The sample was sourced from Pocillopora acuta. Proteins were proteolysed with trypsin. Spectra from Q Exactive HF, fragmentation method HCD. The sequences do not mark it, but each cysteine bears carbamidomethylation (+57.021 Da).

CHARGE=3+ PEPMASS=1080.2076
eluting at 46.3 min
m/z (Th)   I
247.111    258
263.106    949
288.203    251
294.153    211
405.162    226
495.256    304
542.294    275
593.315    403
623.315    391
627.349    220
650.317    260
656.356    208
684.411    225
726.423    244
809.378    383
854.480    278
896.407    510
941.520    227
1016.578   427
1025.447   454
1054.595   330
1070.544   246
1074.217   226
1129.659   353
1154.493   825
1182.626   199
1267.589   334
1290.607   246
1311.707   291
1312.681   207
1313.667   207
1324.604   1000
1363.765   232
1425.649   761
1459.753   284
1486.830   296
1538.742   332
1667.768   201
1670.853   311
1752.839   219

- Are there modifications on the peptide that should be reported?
  No, none to report.

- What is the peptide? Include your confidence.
  - AAVKEQVQSLGAEFLEITGIEESGEGAGGYAK | 99%

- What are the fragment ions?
  1324.604 y14+ | 1154.493 y12+ | 1425.649 y15+ | 896.407 y10+ | 1025.447 y11+ | 623.315 y7+ | 809.378 y9+ | 1267.589 y13+ | 1538.742 y16+ | 1054.595 b10+ | 495.256 y5+ | 1311.707 b13+ | 854.480 b8+ | 726.423 b7+ | 941.520 b9+ | 1074.217 parent-H2O+++ | 627.349 b6+ | 656.356 b13++ | 1667.768 y17+ | 1182.626 b12+

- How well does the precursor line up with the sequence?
  Compared with the calculated m/z (1080.2086), the error amounts to -1.0 ppm.

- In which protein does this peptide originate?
  NAD(P) transhydrogenase, mitochondrial (pdam_00011077, A0A3M6UTM8, Pocillopora damicornis), residues 275 to 306 (shared; other genes: 1).

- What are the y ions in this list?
  y5, y7, y9, y10, y11, y12, y13, y14, y15, y16 and y17.

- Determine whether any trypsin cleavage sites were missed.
  n = 1; after K4.